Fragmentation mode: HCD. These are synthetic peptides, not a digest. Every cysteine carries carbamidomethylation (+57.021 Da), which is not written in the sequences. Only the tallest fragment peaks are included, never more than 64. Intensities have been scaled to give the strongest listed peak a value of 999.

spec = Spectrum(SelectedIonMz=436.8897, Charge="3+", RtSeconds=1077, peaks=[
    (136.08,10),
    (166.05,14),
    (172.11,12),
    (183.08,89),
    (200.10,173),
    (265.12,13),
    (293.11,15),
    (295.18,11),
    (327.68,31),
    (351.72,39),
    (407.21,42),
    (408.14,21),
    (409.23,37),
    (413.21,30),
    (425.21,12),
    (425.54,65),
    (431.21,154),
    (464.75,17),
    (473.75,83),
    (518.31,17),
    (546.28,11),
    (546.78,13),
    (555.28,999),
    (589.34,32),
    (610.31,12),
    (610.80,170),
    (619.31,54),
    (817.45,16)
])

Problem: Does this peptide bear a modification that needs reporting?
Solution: Nope.

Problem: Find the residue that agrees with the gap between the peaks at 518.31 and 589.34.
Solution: A residue mass of 71.04, that of alanine (A), matches the observed gap of 71.03.

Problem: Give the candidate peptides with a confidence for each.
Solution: AQYEDIAQRSK - 99%

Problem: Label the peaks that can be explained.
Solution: 518.31 is y4, 589.34 is y5, 295.18 is y5(2+), 351.72 is y6(2+), 817.45 is y7, 409.23 is y7(2+), 473.75 is y8(2+), 555.28 is y9(2+), 619.31 is y10(2+), 413.21 is y10(3+), 200.10 is b2, 464.75 is y8-18(2+), 546.28 is y9-18(2+), 546.78 is y9-17(2+), 610.31 is y10-18(2+), 610.80 is y10-17(2+), 183.08 is b2-17, 172.11 is a2, 431.21 is parent-17(3+), 265.12 is int. YE-28, 293.11 is int. YE, 408.14 is int. YED, 136.08 is Y immonium